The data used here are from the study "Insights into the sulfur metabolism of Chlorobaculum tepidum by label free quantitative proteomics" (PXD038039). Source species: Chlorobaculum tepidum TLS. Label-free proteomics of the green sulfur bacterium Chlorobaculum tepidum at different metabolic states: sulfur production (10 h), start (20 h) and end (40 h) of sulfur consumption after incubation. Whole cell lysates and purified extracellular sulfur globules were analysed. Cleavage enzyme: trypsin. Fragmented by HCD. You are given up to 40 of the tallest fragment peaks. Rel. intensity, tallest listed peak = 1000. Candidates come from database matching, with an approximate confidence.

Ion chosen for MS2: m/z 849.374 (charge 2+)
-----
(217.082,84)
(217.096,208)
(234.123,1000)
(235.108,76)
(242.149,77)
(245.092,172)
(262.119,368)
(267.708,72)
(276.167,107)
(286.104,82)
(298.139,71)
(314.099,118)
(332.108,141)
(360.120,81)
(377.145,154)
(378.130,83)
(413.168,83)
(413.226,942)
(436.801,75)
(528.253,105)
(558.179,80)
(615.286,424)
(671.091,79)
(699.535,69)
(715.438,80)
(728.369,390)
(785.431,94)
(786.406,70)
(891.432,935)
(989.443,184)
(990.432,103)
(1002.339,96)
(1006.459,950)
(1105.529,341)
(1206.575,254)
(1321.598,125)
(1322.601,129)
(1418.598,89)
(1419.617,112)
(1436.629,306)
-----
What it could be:
* NFDDTVDYLSDHTR 0.99
Elemental formula: C72H104N20O28 | Theoretical neutral mass: 1696.7329 Da | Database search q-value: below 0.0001 | Organism: Chlorobaculum tepidum
Assigned peaks: a2 = 234.123 | y8 = 1006.459 | y3 = 413.226 | y7 = 891.432 | y5 = 615.286 | y6 = 728.369 | b2 = 262.119 | y9 = 1105.529 | y12 = 1436.629 | y10 = 1206.575 | b2-NH3 = 245.092 | b3 = 377.145 | internal-DDT = 332.108 | y11 isotope = 1322.601 | y11 = 1321.598 | internal-DDT-H2O = 314.099 | y2 = 276.167 | y4 = 528.253 | internal-DT = 217.082 | internal-FDD = 378.130 | b3-NH3 = 360.120